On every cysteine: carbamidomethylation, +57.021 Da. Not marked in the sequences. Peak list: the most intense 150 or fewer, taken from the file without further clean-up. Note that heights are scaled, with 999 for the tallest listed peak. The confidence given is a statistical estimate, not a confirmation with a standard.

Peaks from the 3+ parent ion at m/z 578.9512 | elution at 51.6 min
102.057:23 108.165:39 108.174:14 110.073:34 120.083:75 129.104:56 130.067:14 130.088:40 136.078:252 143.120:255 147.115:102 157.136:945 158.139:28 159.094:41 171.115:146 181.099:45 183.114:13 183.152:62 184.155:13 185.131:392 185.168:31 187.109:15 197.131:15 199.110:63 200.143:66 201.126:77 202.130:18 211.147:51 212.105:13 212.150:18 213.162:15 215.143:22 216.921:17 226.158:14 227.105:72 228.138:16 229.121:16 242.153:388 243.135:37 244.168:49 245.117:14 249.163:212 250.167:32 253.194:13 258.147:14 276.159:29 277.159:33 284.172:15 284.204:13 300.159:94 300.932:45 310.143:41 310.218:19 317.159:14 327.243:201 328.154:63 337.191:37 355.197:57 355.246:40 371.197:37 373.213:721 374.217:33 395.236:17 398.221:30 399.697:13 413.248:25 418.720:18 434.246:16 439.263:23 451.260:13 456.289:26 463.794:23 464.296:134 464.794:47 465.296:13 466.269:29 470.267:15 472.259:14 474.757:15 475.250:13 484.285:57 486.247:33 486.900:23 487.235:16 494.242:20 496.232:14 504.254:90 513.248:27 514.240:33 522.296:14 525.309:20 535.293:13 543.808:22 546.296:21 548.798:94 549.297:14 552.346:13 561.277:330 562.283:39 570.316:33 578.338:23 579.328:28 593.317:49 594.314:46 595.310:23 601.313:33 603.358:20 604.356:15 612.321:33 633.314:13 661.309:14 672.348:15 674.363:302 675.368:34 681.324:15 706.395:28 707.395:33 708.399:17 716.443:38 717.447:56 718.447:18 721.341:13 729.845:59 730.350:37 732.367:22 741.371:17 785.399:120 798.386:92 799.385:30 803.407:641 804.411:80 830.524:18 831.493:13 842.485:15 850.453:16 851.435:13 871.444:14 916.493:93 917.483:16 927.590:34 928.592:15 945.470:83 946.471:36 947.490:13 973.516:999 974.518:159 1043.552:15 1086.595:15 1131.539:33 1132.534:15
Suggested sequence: IYPTEWFGEVDNHK (0.90)
Formula: C81H111N19O24 | Precursor error: +15.5 ppm | Bond coverage: 10 of 13 | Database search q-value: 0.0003 | Source protein: Phosphoesterase (ysnB, A0A1D2KT03) | Position in protein: 60-73 | Measured neutral mass: 1733.832 Da
Peaks accounted for: 102.06 immonium E, 110.07 immonium H, 120.08 immonium F, 129.10 y1-H2O, 130.09 y1-NH3, 136.08 immonium Y, 147.12 y1, 159.09 immonium W, 249.16 a2, 250.17 a2 isotope, 277.16 b2, 284.17 y2, 398.22 y3, 399.70 y7++, 486.90 y12+++, 487.24 y12+++ isotope, 513.25 y4, 612.32 y5, 681.32 y11++, 729.85 y12++, 730.35 y12++ isotope, 741.37 y6, 798.39 y7, 799.39 y7 isotope, 1131.54 y9, 1132.53 y9 isotope
Probable co-eluting peptide: ALGIELGMPEK [z=2] - 185.13 b2, 242.15 b3, 276.16 y2, 373.21 y3, 484.29 b5, 504.25 y4, 561.28 y5, 674.36 y6, 803.41 y7, 916.49 y8, 973.52 y9, 1086.60 y10

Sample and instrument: The digestion used trypsin. These are HCD spectra acquired on Q Exactive HF-X.